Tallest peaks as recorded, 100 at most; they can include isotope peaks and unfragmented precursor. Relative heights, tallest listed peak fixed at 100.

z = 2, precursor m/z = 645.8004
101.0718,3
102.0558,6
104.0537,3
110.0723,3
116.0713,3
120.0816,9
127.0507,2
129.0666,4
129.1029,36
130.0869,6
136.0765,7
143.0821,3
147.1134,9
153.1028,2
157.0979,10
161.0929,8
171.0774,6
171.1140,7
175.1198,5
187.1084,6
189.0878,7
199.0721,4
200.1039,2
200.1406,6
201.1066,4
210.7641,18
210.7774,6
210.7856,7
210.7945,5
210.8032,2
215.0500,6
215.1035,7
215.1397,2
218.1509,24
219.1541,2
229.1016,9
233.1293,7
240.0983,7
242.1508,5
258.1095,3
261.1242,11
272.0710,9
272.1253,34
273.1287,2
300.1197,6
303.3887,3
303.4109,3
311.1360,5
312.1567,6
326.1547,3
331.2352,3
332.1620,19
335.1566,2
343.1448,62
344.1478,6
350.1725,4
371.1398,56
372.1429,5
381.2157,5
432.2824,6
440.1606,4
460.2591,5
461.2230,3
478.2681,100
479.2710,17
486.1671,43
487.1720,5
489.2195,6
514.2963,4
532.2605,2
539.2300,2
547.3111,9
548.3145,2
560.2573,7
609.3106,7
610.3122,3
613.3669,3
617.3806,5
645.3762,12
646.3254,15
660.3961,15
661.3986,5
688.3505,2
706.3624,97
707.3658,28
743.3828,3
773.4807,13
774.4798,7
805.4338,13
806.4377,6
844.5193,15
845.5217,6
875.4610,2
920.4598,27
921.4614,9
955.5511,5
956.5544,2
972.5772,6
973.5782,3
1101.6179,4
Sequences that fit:
1) C(+39.99)AGVDVPMPYAK - 75%
Neutral mass: 1289.586 Da
Assignments: 147.1134 (y1 +K), 218.1509 (y2 +A), 381.2157 (y3 +Y), 478.2681 (y4 +P), 609.3106 (y5 +M), 706.3624 (y6 +P), 805.4338 (y7 +V), 920.4598 (y8 +D), 215.0500 (b2 +C(+39.99)A), 272.0710 (b3 +G), 371.1398 (b4 +V), 486.1671 (b5 +D), 129.1029 (y1-H2O), 130.0869 (y1-NH3), 200.1406 (y2-H2O), 460.2591 (y4-H2O), 343.1448 (a4), 101.0718 (int. AG-CO), 129.0666 (int. AG), 157.0979 (int. GV), 187.1084 (int. VD-CO), 201.1066 (int. PM-CO), 215.1035 (int. VD), 229.1016 (int. PM), 233.1293 (int. PY-CO), 261.1242 (int. PY), 272.1253 (int. GVD), 312.1567 (int. DVP), 326.1547 (int. PMP), 332.1620 (int. PYA), 489.2195 (int. PMPY), 560.2573 (int. PMPYA), 104.0537 (Imm-M), 136.0765 (Imm-Y), 219.1541 (y2 M+1), 273.1287 (int. GVD M+1), 344.1478 (a4 M+1), 372.1429 (b4 M+1), 479.2710 (y4 M+1), 487.1720 (b5 M+1), 610.3122 (y5 M+1), 707.3658 (y6 M+1), 806.4377 (y7 M+1), 921.4614 (y8 M+1)

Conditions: The origin of the sample is Drosophila melanogaster. Proteolysis: trypsin. The technique used to fragment the peptides was HCD.